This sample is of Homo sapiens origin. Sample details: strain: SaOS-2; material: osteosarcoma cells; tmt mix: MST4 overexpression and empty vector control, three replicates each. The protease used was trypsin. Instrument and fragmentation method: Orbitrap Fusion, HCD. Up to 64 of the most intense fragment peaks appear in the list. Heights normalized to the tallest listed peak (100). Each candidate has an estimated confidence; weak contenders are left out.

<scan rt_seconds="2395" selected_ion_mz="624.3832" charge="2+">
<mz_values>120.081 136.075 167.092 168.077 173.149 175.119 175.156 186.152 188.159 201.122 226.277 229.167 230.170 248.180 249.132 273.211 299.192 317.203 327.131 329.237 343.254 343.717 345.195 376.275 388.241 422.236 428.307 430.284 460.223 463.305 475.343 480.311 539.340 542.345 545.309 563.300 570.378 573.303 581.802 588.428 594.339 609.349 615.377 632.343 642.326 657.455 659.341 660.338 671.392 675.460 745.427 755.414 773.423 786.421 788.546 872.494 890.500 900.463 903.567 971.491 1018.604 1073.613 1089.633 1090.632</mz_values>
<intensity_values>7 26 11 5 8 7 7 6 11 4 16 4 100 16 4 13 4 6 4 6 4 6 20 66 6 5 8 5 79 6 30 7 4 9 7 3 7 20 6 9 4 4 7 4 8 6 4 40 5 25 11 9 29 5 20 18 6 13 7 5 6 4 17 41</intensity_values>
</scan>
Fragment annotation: 376.275 y1 +K[TMT6plex] | 475.343 y2 +V | 588.428 y3 +I | 675.460 y4 +S | 788.546 y5 +I | 903.567 y6 +D | 345.195 b1 +[TMT6plex]-D | 460.223 b2 +D | 573.303 b3 +I | 660.338 b4 +S | 773.423 b5 +I | 872.494 b6 +V | 657.455 y4-H2O | 642.326 b4-H2O | 755.414 b5-H2O | 317.203 a1 | 545.309 a3 | 632.343 a4 | 745.427 a5 | 615.377 precursor-H2O++ | 201.122 int(IS) | 230.170 whole tag
Putative peptide: [TMT6plex]-DDISIVK[TMT6plex] [99%]
Modified residues: a TMT 6/10/11-plex tag on the N-terminus and a TMT 6/10/11-plex tag on K7
Chemical formula: C50[13C]8H100N10[15N]2O17
Calculated mass: 1246.7538 Da
Error: -1.6 ppm
Matched intensity: 60%
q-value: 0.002
Taxon: Homo sapiens
Measured neutral mass: 1246.752 Da